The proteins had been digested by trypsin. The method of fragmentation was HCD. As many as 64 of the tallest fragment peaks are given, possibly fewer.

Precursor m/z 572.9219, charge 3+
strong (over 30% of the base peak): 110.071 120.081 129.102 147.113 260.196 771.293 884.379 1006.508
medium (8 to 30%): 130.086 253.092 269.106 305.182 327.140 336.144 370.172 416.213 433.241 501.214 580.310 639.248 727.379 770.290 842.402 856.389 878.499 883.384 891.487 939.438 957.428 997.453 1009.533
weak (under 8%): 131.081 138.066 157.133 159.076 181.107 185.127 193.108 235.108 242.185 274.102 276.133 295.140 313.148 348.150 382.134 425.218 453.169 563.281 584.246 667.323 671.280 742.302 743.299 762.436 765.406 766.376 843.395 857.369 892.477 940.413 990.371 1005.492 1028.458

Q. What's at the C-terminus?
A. K, lysine.

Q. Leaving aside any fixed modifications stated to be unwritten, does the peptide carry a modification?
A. Modifications to report: none.

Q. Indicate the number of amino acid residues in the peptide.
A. Number of residues: 16.

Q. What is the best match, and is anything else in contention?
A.
* PSQGMTSADDFFQGTK: 99%

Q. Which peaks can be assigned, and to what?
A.
y1	147.113
y3	305.182
y4	433.241
y5	580.310
y6	727.379
y7	842.402
y8	957.428
y9	1028.458
b3	313.148
b4	370.172
b5	501.214
b10	990.371
y1-H2O	129.102
y1-NH3	130.086
y4-NH3	416.213
y5-NH3	563.281
y8-NH3	940.413
b3-H2O	295.140
b6-H2O	584.246
b7-H2O	671.280
b8-NH3	743.299
internal SAD	274.102
imm. F	120.081

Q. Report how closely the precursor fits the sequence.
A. The m/z should be 572.9226 in theory, so the error is -1.3 ppm.